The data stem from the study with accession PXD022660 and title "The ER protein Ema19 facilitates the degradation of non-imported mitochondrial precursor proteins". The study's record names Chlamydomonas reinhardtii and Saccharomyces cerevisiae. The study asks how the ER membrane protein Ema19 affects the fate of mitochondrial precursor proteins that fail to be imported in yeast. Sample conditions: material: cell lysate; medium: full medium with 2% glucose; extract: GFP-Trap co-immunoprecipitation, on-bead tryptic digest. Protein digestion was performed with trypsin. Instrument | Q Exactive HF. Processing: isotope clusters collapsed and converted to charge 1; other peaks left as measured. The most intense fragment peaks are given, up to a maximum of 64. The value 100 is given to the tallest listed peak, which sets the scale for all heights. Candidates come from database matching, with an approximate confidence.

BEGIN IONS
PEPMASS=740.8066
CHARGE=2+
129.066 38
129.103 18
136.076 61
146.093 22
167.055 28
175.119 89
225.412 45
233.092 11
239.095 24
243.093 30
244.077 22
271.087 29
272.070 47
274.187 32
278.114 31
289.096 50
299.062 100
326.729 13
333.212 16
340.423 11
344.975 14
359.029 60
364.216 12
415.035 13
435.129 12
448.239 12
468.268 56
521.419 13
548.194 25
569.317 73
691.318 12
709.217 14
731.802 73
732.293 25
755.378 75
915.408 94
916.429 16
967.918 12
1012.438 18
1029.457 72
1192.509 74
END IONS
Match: QC[Carbamidomethyl]YNC[Carbamidomethyl]GETGHVR
Reliability: high
Alternative assignments: none found
Molecular formula: C58H89N21O21S2
Intensity explained: 62%
Taxon: Saccharomyces cerevisiae
Observed mass: 1479.599 Da
Order taken from the database: Q1-C2, G6-E7, G9-H10
Assignments: 175.119 -> y1 +R, 274.187 -> y2 +V, 468.268 -> y4 +GH, 569.317 -> y5 +T, 755.378 -> y7 +GE, 915.408 -> y8 +C[Carbamidomethyl], 1029.457 -> y9 +N, 1192.509 -> y10 +Y, 289.096 -> b2 +QC[Carbamidomethyl], 271.087 -> b2-H2O, 272.070 -> b2-NH3, 435.129 -> b3-NH3, 548.194 -> b4-H2O, 731.802 -> precursor-H2O++, 732.293 -> precursor-NH3++, 278.114 -> internal YN, 136.076 -> Y immonium